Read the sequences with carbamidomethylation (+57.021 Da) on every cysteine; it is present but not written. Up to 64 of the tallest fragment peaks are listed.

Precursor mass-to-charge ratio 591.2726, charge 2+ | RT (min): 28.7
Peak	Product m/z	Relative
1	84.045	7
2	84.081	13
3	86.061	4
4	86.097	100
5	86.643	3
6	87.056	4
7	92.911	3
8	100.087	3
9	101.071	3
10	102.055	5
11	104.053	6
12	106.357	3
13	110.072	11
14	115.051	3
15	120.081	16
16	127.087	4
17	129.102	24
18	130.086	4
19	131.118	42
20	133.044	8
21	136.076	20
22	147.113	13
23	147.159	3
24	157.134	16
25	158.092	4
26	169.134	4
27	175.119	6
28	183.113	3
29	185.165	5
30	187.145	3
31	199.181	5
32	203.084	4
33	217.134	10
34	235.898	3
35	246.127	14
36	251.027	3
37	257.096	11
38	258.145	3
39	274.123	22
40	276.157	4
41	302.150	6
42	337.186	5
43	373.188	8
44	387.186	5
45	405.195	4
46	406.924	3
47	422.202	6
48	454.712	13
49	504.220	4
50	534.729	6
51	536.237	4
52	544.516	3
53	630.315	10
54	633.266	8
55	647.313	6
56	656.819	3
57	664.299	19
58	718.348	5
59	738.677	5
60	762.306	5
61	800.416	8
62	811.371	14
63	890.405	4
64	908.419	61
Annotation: y1 +K (147.113), y2 +E (276.157), y3 +E (405.195), y4 +M (536.237), y6 +GA (664.299), y7 +F (811.371), y8 +P (908.419), y8++ (454.712), y9++ +C (534.729), b2 +IC (274.123), y1-H2O (129.102), y1-NH3 (130.086), y2-H2O (258.145), y3-H2O (387.186), y8-H2O (890.405), a2 (246.127), internal AM (203.084), internal PFG (302.150), internal PFGA (373.188), immonium E-H2O (84.045), immonium K-NH3 (84.081), immonium L/I (86.097), immonium E (102.055), immonium M (104.053), immonium F (120.081), immonium C(cam) (133.044)
Call: ICPFGAMEEK - 99%
PTMs: only the fixed ones
Calculated mass: 1180.5257 Da
Share of listed intensity explained: 61%
Cleavages seen: 8 of 9
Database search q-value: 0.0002

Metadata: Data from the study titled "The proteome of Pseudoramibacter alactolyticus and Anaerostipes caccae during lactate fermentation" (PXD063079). Organisms in this study: Anaerostipes caccae and Pseudoramibacter alactolyticus. Cleavage enzyme: trypsin. Spectra were recorded on Q Exactive using HCD fragmentation.